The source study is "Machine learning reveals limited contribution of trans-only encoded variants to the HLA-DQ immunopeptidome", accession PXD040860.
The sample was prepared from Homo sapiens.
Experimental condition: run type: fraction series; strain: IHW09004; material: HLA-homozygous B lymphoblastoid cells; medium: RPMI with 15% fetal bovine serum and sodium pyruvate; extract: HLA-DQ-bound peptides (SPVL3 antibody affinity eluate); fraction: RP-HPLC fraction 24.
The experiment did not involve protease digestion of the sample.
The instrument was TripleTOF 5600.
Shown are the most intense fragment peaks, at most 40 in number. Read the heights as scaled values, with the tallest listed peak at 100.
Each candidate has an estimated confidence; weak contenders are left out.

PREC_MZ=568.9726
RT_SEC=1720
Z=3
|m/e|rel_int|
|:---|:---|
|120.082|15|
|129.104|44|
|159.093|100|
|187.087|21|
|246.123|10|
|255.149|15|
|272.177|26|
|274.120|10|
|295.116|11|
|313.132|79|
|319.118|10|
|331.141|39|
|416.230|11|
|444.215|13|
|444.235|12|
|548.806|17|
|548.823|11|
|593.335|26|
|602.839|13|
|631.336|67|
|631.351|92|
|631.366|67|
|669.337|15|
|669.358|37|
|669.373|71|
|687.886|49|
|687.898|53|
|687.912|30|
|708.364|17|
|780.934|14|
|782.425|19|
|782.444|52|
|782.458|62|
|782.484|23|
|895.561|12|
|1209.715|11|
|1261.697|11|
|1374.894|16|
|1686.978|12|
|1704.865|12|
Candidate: GSWIGLRNLDLKGEF 90%
Modifications: none
Calculated monoisotopic mass: 1703.8995 Da
Precursor error: -2.1 ppm
Backbone bonds with an ion: 6 of 14
Source protein: Low affinity immunoglobulin epsilon Fc receptor (FCER2, P06734)
Location: 218-232
Protein's organism: Homo sapiens
Measured neutral mass: 1703.896 Da
Order taken from the database: G1-S2, L6-L9, L11-F15
Ions assigned: 120.082: imm. F; 159.093: imm. W; 313.132: b3-H2O+; 331.141: b3+; 593.335: y5+; 602.839: y10++; 631.351: y11++; 687.886: y12++; 708.364: y6+; 780.934: y13++; 1261.697: y11+